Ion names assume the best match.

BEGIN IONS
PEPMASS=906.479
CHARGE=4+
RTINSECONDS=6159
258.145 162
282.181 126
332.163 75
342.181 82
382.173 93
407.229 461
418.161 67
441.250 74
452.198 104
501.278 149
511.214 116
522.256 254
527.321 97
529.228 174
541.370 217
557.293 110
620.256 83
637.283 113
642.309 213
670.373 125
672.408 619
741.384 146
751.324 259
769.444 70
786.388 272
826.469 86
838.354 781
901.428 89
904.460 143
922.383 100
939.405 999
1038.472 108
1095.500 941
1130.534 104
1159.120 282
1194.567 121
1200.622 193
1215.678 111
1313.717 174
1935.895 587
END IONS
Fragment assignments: 407.229 y3; 522.256 y4; 637.283 y5; 751.324 y6; 838.354 y7; 939.405 y8; 1038.472 y9; 1095.500 y10; 1194.567 y11; 541.370 b5; 672.408 b6; 1200.622 b11; 1313.717 b12; 620.256 y5-NH3; 922.383 y8-NH3; 258.145 int EK; 332.163 int SLM; 529.228 int PSNTE; 642.309 int PSNTEI
Assignment: KIVSLMPSNTEIVYALGLEKELVGVTSNDDYPK 0.90
Chemical formula: C162H264N38O53S
Calculated monoisotopic mass: 3621.8852 Da
Intensity explained: 67%
Bonds covered: 13 of 32
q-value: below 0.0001
Protein: Periplasmic binding family protein (BG04_4294, A0A0B6A8T1)
Location: 64-96
Neutral mass: 3621.887 Da
Order not shown by the fragments: K1-L5, P7-E11, V13-L22, Y31-K33

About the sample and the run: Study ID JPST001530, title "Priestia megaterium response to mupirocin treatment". The biological source of the sample is Priestia megaterium NBRC 15308 = ATCC 14581. The sample: strain: NBRC 15308 (ATCC 14581). The enzyme used for digestion was trypsin. Source instrument: Q Exactive.